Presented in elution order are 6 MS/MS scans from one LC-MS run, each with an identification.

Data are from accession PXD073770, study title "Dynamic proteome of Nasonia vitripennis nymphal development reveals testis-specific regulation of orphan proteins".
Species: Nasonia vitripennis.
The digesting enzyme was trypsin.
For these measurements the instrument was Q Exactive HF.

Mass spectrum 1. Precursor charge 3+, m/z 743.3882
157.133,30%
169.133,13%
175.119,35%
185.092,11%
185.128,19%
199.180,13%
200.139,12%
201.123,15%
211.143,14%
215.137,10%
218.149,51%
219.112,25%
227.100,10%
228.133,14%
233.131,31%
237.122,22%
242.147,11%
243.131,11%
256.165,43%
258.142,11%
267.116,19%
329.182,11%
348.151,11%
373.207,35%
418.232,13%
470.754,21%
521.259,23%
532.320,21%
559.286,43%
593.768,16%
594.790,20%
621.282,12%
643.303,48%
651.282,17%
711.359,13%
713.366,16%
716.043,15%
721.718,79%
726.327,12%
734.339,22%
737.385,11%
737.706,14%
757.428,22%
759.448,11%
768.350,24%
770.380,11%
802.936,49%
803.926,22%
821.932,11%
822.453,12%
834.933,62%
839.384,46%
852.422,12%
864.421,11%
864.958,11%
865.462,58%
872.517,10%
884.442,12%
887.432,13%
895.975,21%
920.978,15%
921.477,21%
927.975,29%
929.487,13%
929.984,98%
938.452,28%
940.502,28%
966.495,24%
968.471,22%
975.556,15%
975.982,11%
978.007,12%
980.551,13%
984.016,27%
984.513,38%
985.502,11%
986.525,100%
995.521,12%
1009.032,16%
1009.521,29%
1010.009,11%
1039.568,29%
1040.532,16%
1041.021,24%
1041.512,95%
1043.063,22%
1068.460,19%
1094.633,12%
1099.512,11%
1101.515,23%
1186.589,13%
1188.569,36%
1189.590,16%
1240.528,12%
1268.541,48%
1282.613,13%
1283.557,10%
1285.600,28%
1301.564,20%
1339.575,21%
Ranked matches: {"M(ox)IANRPALGVFPNRDWPEK as its M+1 isotope": 0.85, "none of these": 0.15}
Molecular formula: C100H155N29O27S
Fragment ions:
| m/z | ion |
|---|---|
| 233.131 | a2 |
| 242.147 | ALG internal |
| 258.142 | y2-H2O |
| 373.207 | y3 |
| 470.754 | b9^2+ |
| 521.259 | y8^2+ |
| 559.286 | y4 |
| 594.790 | y9^2+ |
| 721.718 | precursor-CH4SO^3+ |
| 834.933 | b15^2+ |
| 865.462 | b8-H2O |
| 927.975 | b16^2+ |
| 940.502 | b9 |
| 984.016 | y17^2+ |
| 984.513 | y17^2+ 13C |
| 1039.568 | b10 |
| 1041.021 | b18^2+ |
| 1041.512 | y8 |
| 1188.569 | y9 |

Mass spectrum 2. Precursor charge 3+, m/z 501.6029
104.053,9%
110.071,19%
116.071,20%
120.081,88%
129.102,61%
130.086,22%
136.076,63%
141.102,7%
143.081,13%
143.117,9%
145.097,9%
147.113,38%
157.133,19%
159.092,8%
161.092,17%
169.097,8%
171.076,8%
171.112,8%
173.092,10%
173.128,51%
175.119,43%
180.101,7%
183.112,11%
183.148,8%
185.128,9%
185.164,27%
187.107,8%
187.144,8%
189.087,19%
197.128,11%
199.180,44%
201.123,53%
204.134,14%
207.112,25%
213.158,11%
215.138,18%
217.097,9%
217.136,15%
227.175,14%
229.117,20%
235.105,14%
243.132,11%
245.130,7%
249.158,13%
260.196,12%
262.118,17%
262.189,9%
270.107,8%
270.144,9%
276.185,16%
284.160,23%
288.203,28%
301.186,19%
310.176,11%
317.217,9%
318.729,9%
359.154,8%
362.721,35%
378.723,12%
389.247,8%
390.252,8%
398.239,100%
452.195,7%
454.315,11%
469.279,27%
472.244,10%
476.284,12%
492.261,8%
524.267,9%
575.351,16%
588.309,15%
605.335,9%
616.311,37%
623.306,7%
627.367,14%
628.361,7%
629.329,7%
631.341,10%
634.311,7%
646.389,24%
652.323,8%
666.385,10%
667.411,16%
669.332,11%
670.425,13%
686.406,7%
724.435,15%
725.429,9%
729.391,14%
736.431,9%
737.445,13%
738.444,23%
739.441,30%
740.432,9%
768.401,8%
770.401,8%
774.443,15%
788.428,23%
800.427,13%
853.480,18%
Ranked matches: {"STLIDTAAIM(ox)APPGK as its M+1 isotope": 0.99}
Molecular formula: C65H112N16O22S
Fragment ions:
| m/z | ion |
|---|---|
| 104.053 | Imm-M |
| 129.102 | y1-H2O |
| 130.086 | y1-NH3 |
| 147.113 | y1 |
| 161.092 | a2 |
| 171.076 | b2-H2O |
| 187.107 | y2-NH3 |
| 189.087 | b2 |
| 204.134 | y2 |
| 284.160 | b3-H2O |
| 301.186 | y3 |
| 359.154 | DTAA internal |
| 398.239 | y4 |
| 469.279 | y5 |
| 616.311 | y6 |
| 729.391 | y7 |
| 736.431 | y8-CH4SO |
| 800.427 | y8 |

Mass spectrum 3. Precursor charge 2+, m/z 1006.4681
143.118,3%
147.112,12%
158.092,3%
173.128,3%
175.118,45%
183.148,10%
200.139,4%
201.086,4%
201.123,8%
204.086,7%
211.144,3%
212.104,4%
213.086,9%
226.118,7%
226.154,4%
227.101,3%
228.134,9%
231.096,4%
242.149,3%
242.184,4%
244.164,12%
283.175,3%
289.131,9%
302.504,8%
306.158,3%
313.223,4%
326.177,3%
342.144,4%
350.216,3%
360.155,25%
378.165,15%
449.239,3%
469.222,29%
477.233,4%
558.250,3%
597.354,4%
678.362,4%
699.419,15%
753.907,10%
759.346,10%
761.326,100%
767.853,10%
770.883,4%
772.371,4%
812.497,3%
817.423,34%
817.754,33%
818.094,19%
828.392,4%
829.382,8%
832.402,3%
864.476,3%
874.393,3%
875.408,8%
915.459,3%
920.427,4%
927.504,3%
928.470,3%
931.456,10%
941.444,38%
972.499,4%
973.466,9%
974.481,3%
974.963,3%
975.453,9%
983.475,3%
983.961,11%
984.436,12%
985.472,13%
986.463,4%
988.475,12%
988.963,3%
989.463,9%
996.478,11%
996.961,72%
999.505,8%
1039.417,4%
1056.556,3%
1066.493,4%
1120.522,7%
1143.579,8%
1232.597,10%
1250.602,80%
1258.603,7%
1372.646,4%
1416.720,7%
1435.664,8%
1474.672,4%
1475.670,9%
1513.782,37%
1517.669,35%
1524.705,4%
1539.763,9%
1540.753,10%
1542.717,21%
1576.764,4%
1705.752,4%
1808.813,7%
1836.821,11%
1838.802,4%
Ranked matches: {"ETFVPLREYDYEYMR as its M+1 isotope": 0.99}
Molecular formula: C92H131N21O28S
Fragment ions:
| m/z | ion |
|---|---|
| 158.092 | y1-NH3 |
| 175.118 | y1 |
| 183.148 | PL-CO internal |
| 211.144 | PL internal |
| 213.086 | b2-H2O |
| 231.096 | b2 |
| 289.131 | y2-NH3 |
| 306.158 | y2 |
| 360.155 | b3-H2O |
| 378.165 | b3 |
| 449.239 | a4 |
| 469.222 | y3 |
| 477.233 | b4 |
| 759.346 | y11-NH3^2+ |
| 761.326 | y5 |
| 767.853 | y11^2+ |
| 941.444 | y14^2+ |
| 996.961 | precursor-H2O^2+ |
| 1039.417 | y7 |
| 1232.597 | b10-H2O |
| 1250.602 | b10 |
| 1517.669 | y11-NH3 |
| 1524.705 | b12-H2O |
| 1542.717 | b12 |
| 1808.813 | a14 |
| 1836.821 | b14 |

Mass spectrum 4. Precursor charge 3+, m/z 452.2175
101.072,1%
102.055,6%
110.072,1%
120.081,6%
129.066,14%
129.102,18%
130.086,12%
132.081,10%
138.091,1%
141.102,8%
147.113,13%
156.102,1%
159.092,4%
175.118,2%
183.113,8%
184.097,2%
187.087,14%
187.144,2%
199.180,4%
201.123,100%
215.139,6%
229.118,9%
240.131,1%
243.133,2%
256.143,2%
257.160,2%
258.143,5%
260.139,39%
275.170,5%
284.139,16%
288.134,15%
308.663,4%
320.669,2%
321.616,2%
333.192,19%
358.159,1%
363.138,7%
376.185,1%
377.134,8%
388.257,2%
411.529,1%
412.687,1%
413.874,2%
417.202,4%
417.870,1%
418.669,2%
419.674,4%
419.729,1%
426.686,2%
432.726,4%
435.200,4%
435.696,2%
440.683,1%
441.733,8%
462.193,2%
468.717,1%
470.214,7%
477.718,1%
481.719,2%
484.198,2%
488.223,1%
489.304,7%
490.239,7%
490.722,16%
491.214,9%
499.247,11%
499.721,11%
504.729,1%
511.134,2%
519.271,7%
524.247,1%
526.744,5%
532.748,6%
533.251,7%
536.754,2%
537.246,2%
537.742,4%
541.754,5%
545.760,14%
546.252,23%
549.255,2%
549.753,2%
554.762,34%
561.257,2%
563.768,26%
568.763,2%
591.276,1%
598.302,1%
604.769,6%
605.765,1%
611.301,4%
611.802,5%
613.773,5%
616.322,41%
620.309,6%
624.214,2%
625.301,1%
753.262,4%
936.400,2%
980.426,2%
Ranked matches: {"DLEDLELTIQK with a calcium ion in place of two protons (+37.947 Da) (unlocalised)": 0.90}
Fragment ions:
| m/z | ion |
|---|---|
| 101.072 | Imm-Q |
| 102.055 | Imm-E |
| 129.102 | y1-H2O |
| 130.086 | y1-NH3 |
| 138.091 | y2^2+ |
| 147.113 | y1 |
| 201.123 | a2 |
| 229.118 | b2 |
| 257.160 | y2-H2O |
| 258.143 | y2-NH3 |
| 275.170 | y2 |
| 358.159 | b3 |
| 388.257 | y3 |
| 413.874 | y10^3+ |
| 489.304 | y4 |
| 490.239 | y8-H2O^2+ |
| 499.247 | y8^2+ |
| 511.134 | b4 |
| 554.762 | y9-H2O^2+ |
| 563.768 | y9^2+ |
| 611.301 | y10-H2O^2+ |
| 611.802 | y10-NH3^2+ |
| 620.309 | y10^2+ |
| 624.214 | b5 |
| 753.262 | b6 |

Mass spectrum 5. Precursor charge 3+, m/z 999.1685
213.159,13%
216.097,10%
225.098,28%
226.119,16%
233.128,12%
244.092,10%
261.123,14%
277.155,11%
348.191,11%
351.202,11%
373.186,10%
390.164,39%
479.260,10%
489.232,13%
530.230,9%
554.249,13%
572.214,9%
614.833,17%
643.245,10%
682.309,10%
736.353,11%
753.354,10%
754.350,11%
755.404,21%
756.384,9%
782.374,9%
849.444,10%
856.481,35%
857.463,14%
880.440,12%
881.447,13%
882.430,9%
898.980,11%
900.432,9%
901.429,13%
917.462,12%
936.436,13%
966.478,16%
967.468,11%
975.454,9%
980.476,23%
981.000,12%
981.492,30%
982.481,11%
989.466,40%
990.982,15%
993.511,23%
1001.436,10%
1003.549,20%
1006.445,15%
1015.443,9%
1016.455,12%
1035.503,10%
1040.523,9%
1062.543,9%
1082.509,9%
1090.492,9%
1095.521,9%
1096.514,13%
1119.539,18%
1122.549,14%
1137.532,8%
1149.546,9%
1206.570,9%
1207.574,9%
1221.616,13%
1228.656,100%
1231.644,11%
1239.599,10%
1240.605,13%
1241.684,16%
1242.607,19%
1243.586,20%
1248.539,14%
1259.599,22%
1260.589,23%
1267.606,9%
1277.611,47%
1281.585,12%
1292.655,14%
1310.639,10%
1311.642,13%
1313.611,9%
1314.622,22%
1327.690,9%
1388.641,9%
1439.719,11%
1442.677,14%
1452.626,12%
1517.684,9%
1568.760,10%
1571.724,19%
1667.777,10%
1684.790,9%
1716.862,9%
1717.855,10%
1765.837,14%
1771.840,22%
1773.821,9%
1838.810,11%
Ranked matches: {"HTPQELGNEISAPYEVPQFPIEQIEK as its M+2 isotope": 0.90}
Molecular formula: C135H205N33O44
Fragment ions:
| m/z | ion |
|---|---|
| 373.186 | b7-H2O^2+ |
| 390.164 | PYE internal |
| 489.232 | PYEV internal |
| 614.833 | y10^2+ |
| 856.481 | y7 |
| 1003.549 | y8 |
| 1006.445 | b9 |
| 1119.539 | b10 |
| 1206.570 | b11 |
| 1207.574 | b11 13C |
| 1228.656 | y10 |
| 1259.599 | b12-H2O |
| 1260.589 | b12-NH3 |
| 1277.611 | b12 |
| 1439.719 | y12-NH3 |
| 1716.862 | y14 |
| 1717.855 | y14 13C |
| 1765.837 | b16 |

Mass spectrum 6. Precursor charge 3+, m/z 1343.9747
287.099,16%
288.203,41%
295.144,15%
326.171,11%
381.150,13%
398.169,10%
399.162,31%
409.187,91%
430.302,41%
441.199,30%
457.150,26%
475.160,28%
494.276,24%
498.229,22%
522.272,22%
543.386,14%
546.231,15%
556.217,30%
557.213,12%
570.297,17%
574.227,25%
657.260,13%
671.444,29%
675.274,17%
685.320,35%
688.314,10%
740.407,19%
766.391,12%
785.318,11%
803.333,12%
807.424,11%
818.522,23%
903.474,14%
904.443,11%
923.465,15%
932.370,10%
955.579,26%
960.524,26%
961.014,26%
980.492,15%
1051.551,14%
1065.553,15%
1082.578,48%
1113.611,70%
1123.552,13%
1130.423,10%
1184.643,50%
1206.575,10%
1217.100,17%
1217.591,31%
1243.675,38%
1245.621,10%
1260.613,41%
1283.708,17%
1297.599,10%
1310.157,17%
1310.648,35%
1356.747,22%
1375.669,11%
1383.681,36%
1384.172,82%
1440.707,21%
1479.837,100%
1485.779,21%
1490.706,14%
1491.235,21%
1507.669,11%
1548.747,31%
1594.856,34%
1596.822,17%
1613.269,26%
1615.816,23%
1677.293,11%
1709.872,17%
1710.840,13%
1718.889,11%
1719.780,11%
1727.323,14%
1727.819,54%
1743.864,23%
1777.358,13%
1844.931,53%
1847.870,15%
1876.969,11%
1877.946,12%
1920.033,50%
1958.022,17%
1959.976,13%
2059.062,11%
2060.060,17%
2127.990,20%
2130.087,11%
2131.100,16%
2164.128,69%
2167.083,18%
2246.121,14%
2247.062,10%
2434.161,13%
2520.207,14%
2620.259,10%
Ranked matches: {"GGGDGMVTQEDTIFVSGMDATITEEEIC(cam)QHFGAIGLIK as its M+3 isotope": 0.98}
Molecular formula: C172H272N44O61S3
Fragment ions:
| m/z | ion |
|---|---|
| 287.099 | b4 |
| 430.302 | y4 |
| 457.150 | b6-H2O |
| 475.160 | b6 |
| 543.386 | y5 |
| 546.231 | a7 |
| 556.217 | b7-H2O |
| 574.227 | b7 |
| 657.260 | b8-H2O |
| 671.444 | y7 |
| 675.274 | b8 |
| 785.318 | b9-H2O |
| 803.333 | b9 |
| 818.522 | y8 |
| 932.370 | b10 |
| 955.579 | y9 |
| 1065.553 | y19^2+ |
| 1130.423 | b12-H2O |
| 1217.100 | y22^2+ |
| 1217.591 | y22^2+ 13C |
| 1243.675 | y11 |
| 1260.613 | y23^2+ |
| 1310.157 | y24^2+ |
| 1310.648 | y24^2+ 13C |
| 1356.747 | y12 |
| 1383.681 | y25^2+ |
| 1384.172 | y25^2+ 13C |
| 1485.779 | y13 |
| 1507.669 | b15 |
| 1596.822 | y14-H2O |
| 1727.323 | y31^2+ |
| 1727.819 | y31^2+ 13C |
| 1743.864 | y15 |
| 1844.931 | y16 |
| 1958.022 | y17 |
| 2059.062 | y18 |
| 2060.060 | y18 13C |
| 2130.087 | y19 |
| 2131.100 | y19 13C |
| 2520.207 | y23 |